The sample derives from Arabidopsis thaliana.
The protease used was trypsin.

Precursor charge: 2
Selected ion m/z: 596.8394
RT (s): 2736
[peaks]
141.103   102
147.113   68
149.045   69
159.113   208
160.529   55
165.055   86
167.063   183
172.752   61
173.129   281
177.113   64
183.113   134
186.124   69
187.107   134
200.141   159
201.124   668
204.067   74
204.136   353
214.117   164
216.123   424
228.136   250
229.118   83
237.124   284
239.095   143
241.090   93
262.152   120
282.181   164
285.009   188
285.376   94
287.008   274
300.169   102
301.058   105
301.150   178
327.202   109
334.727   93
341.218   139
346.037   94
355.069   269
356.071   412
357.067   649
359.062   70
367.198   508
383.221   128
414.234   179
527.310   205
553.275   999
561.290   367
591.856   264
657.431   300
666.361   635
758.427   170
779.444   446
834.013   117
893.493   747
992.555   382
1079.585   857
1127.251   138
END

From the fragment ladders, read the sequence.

In neutral form, the 2+ precursor at m/z 596.8394 has a mass of 1191.664 Da.

y ladder as read from the C-terminus, with water plus a proton (19.018) as the base:
y1 147.113: +128.095 = K
y2 204.136: +57.023 = G
y3 367.198: +163.062 = Y
y4 553.275: +186.077 = W
y5 666.361: +113.086 = L/I
y6 779.444: +113.083 = L/I
y7 893.493: +114.049 = N
y8 992.555: +99.062 = V
y9 1079.585: +87.030 = S
The last y ion falls 113.09 short of MH+, which corresponds to L/I

b series | from N-terminus | start H+ (1.007):
b2 201.124: +200.117 = possibly L/I + S, or T + V (order not shown)
b4 414.234: +213.110 = possibly G + R, or N + V (order not shown)

Matched to ISVNLIWYGK, 1191.665 Da calc. Caveat: nothing in these steps tells L from I.

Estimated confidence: 0.99
Interpreted peaks:
147.11,y1
173.13,a2
183.11,b2-H2O
186.12,y2-H2O
187.11,y2-NH3
200.14,int(NL-CO)
201.12,b2
204.14,y2
214.12,int(VN)
228.14,int(NL)
282.18,b3-H2O
300.17,int(IW)
301.15,int(SVN)
327.20,int(VNL)
341.22,int(NLI)
367.20,y3
414.23,b4
553.28,y4
666.36,y5
779.44,y6
893.49,y7
992.56,y8
1079.59,y9